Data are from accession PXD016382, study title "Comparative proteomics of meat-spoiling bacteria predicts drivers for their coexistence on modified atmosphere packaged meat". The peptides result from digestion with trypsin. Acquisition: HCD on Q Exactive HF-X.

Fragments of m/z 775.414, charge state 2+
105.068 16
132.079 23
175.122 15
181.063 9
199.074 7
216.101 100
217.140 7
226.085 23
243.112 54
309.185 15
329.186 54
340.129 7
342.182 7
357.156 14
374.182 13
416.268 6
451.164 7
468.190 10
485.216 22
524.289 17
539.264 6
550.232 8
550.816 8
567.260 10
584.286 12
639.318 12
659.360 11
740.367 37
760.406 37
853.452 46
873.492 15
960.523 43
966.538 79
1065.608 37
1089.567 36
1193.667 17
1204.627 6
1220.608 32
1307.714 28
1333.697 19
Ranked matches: {"NQNQVLLTDTTFR": 0.99}
Modified residues: none | Molecular formula: C66H108N20O23 | Calculated monoisotopic mass: 1548.7896 Da | Share of listed intensity explained: 48% | Residues the ladder does not order: N1-Q2, T10-F12
Peak identities: [(966.538, "y8+"), (243.112, "b2+"), (853.452, "y7+"), (740.367, "y6+"), (1065.608, "y9+"), (1307.714, "y11+"), (226.085, "b2-NH3+"), (485.216, "b4+"), (524.289, "y4+"), (1193.667, "y10+"), (175.122, "y1+"), (357.156, "b3+"), (639.318, "y5+"), (584.286, "b5+"), (567.260, "b5-NH3+"), (468.190, "b4-NH3+"), (340.129, "b3-NH3+"), (342.182, "int NQV")]
Another precursor seems to contribute: SQLMESITNEQLR (2+), giving b2+ 216.101, b3+ 329.186, y3+ 416.268, y5+ 659.360, y6+ 760.406, y7+ 873.492, y8+ 960.523, y9+ 1089.567, y10+ 1220.608, y11+ 1333.697